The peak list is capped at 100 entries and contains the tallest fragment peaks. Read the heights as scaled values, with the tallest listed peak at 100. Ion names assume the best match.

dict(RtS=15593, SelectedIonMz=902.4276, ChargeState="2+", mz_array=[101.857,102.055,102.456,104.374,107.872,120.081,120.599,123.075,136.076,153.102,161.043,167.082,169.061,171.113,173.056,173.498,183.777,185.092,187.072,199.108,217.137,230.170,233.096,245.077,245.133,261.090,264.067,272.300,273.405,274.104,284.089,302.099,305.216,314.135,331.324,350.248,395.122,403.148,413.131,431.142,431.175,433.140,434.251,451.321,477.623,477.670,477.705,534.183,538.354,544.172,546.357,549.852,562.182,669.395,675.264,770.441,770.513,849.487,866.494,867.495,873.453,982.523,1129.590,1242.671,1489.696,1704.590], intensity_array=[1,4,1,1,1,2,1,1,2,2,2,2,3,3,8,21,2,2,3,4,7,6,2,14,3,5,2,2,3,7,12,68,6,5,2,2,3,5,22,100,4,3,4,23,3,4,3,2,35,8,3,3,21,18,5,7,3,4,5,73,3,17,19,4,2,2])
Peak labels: a1 (102.055) | Imm-F (120.081) | b2-H2O (169.061) | int(PT-CO) (171.113) | int(GD) (173.056) | b2 (187.072) | int(PT) (199.108) | int(MI-CO) (217.137) | int(TM) (233.096) | int(DE) (245.077) | int(MI) (245.133) | int(EM) (261.090) | a3 (274.104) | b3-H2O (284.089) | b3 (302.099) | intact tag (305.216) | int(DPT) (314.135) | a4 (403.148) | b4-H2O (413.131) | b4 (431.142) | int(GDEM) (433.140) | y1 (451.321) | y2 (538.354) | b5-H2O (544.172) | b5 (562.182) | y3 (669.395) | b6 (675.264) | y4 (770.441) | y5-H2O (849.487) | y5 (867.495) | y6 (982.523) | y7 (1129.590) | y8 (1242.671)
Sequence: [Acetyl]-SGDEMIFDPTMSK[TMTpro]
Assignment confidence: very strong, 99%
PTMs: acetylation on the N-terminus and a TMTpro tag on K13
Molecular formula: C71[13C]7H123N15[15N]2O27S2
Precursor mass error: +0.8 ppm
Intensity explained: 84%
Protein match: Eukaryotic translation initiation factor 2 subunit 2 (Eif2s2, Q99L45)
Protein positions: 2-14

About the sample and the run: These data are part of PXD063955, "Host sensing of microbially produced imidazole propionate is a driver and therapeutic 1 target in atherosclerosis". Taxonomy: Mus musculus. Proteins were proteolysed with trypsin. Fragmentation: HCD; instrument: Orbitrap Fusion.